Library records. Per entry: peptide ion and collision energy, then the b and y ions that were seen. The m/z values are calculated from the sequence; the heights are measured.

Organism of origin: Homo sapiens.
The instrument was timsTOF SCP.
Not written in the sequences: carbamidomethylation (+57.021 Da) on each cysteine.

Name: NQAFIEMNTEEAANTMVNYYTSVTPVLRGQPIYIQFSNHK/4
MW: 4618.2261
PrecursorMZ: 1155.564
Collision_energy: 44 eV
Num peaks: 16
243.109 85 b2
314.146 67 b3
461.214 81 b4
574.298 33 b5
575.306 57 y9^2
703.341 100 b6
834.381 46 b7
948.424 80 b8
949.026 31 y16^2
999.550 6 y17^2
1143.124 42 y20^2
1224.655 86 y21^2
1246.658 35 y10
1307.557 41 b11
1363.208 88 y23^2
1528.787 61 y26^2

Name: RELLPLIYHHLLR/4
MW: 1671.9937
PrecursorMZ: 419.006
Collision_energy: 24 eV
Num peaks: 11
399.235 62 b3
401.287 39 y3
419.738 100 y6^2
476.280 59 y7^2
512.319 68 b4
532.822 60 y8^2
538.346 46 y4
581.348 82 y9^2
675.405 37 y5
838.468 54 y6
951.552 12 y7

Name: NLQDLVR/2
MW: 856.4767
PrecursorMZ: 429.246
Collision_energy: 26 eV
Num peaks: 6
274.187 81 y2
387.271 100 y3
471.220 42 b4
502.298 47 y4
630.357 54 y5
743.441 34 y6

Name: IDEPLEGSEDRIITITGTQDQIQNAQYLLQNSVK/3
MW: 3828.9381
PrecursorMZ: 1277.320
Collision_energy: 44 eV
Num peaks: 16
358.161 20 b3
575.315 39 y5
688.399 56 y6
734.370 54 b13^2
801.483 53 y7
841.436 100 b15^2
970.994 89 b18^2
1024.524 59 y18^2
1075.048 59 y19^2
1092.605 60 y9
1163.642 20 y10
1238.656 34 y22^2
1277.685 38 y11
1405.743 27 y12
1467.733 8 b13
1628.323 41 b29^2

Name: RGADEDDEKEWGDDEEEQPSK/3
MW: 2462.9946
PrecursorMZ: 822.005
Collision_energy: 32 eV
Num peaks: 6
459.256 78 y4
508.718 100 b9^2
573.239 79 b10^2
759.290 60 b7
1016.428 41 b9
1076.438 8 y9

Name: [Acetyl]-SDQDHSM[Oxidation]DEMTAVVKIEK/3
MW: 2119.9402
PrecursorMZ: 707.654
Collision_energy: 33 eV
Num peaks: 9
373.135 62 b3
389.239 100 y3
488.162 46 b4
616.403 37 y5
715.471 62 y6
786.508 70 y7
859.289 43 b7
887.556 40 y8
1103.358 64 b9

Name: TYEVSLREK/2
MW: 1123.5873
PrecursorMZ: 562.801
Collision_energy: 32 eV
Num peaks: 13
265.118 63 b2
276.155 32 y2
394.161 59 b3
432.257 25 y3
493.229 18 b4
545.341 32 y4
580.261 44 b5
632.373 84 y5
731.441 100 y6
849.446 25 b7
860.484 71 y7
978.489 15 b8
1023.547 20 y8

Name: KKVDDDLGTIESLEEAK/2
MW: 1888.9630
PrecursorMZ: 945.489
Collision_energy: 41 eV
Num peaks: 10
257.197 100 b2
471.293 85 b4
476.235 53 y4
586.320 9 b5
676.351 56 y6
701.346 59 b6
814.430 72 b7
918.478 58 y8
1076.547 17 y10
1085.584 39 b10

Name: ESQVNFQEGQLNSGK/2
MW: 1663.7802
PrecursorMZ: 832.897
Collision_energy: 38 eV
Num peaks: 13
345.140 62 b3
405.209 53 y4
444.209 42 b4
518.293 63 y5
558.252 50 b5
703.373 43 y7
705.320 24 b6
832.416 48 y8
833.379 100 b7
960.474 54 y9
962.421 39 b8
1147.501 51 b10
1221.586 33 y11

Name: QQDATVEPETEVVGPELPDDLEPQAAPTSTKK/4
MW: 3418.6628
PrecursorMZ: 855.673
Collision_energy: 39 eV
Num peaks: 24
443.188 64 b4
463.287 48 y4
466.264 67 y9^2
514.790 99 y10^2
544.236 58 b5
635.854 38 y12^2
643.305 39 b6
661.388 62 y6
732.425 42 y7
772.347 100 b7
799.407 60 y15^2
803.462 42 y8
855.949 28 y16^2
968.997 80 y18^2
997.508 54 y19^2
998.443 46 b9
1028.573 32 y10
1047.042 73 y20^2
1096.576 47 y21^2
1099.490 34 b10
1157.616 56 y11
1228.533 12 b11
1324.669 5 y25^2
1597.807 27 y15

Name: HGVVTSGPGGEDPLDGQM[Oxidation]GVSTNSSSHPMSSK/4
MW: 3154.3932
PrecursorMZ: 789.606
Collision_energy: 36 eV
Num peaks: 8
393.224 56 b4
425.214 100 b10^2
494.272 55 b5
549.270 32 y5
638.326 64 b7
926.894 27 y18^2
978.464 43 b11
1093.491 49 b12

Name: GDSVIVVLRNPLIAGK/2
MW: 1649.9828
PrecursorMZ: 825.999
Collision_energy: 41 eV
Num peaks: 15
260.088 79 b3
275.171 100 y3
359.156 49 b4
388.255 23 y4
472.240 5 b5
571.309 71 b6
598.392 29 y6
670.377 47 b7
712.435 50 y7
868.536 31 y8
939.562 40 b9
1053.605 44 b10
1179.757 13 y11
1263.742 40 b12
1376.826 33 b13

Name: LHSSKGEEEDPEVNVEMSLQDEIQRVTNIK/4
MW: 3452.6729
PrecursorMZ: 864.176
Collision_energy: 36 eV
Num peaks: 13
338.182 42 b3
374.240 6 y3
499.233 94 b9^2
550.825 84 y9^2
556.746 58 b10^2
605.273 81 b11^2
669.794 65 b12^2
719.328 28 b13^2
776.350 100 b14^2
825.884 51 b15^2
902.467 87 y15^2
952.001 35 y16^2
1112.485 53 b10

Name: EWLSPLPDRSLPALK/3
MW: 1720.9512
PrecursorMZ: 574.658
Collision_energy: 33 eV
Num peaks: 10
260.197 79 y2
316.129 62 b2
428.287 72 y4
498.795 100 y9^2
603.864 63 y11^2
647.380 81 y12^2
703.922 56 y13^2
784.504 43 y7
899.531 71 y8
996.584 43 y9